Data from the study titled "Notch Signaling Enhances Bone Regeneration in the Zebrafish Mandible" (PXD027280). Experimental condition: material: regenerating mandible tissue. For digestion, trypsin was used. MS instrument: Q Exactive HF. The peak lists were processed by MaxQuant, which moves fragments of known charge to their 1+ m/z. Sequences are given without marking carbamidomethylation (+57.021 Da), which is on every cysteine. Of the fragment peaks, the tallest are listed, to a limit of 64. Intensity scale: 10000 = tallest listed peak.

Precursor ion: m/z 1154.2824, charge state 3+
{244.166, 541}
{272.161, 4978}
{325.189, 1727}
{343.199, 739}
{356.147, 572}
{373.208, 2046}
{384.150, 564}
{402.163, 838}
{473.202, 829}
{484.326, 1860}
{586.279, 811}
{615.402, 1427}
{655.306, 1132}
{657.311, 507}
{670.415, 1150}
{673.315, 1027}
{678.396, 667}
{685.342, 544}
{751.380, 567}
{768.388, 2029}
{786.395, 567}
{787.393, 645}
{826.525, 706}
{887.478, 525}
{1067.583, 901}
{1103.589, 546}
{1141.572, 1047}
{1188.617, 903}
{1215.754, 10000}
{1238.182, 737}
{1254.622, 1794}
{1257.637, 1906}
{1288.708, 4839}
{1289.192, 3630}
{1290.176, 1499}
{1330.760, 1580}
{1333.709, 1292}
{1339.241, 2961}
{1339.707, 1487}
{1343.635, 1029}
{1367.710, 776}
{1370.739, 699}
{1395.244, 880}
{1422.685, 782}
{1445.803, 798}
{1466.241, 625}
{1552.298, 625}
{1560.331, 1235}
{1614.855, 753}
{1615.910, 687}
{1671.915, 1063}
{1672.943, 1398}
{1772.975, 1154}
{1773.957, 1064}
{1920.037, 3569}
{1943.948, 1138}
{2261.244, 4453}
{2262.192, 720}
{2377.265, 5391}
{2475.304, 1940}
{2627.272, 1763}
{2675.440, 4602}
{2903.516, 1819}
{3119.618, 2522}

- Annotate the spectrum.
  244.166 a3, 272.161 b3, 325.189 b4-H2O, 343.199 b4, 655.306 b8-H2O, 670.415 y6, 673.315 b8, 768.388 b9-H2O, 786.395 b9, 826.525 y7, 1067.583 b12-H2O, 1188.617 y22^2, 1215.754 y10, 1238.182 y23^2, 1257.637 b14, 1288.708 y24^2, 1330.760 y11, 1671.915 y15, 1772.975 y16, 1920.037 y17, 2261.244 y21, 2475.304 y23, 2675.440 y25, 2903.516 y27

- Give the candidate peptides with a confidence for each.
  SIAAGGTDIVTVDGANVFTGGLNN[+0.9840]YLLRPIIAEK, 98%

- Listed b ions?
  b3, b4, b8, b9 and b14.

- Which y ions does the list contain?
  y6, y7, y10, y11, y15, y16, y17, y21, y22, y23, y24, y25 and y27.

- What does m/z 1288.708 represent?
  The identity of the m/z 1288.708 peak is y24^2: the last 24 residues (TVDGANVFTGGLNNYLLRPIIAEK), charge 2+.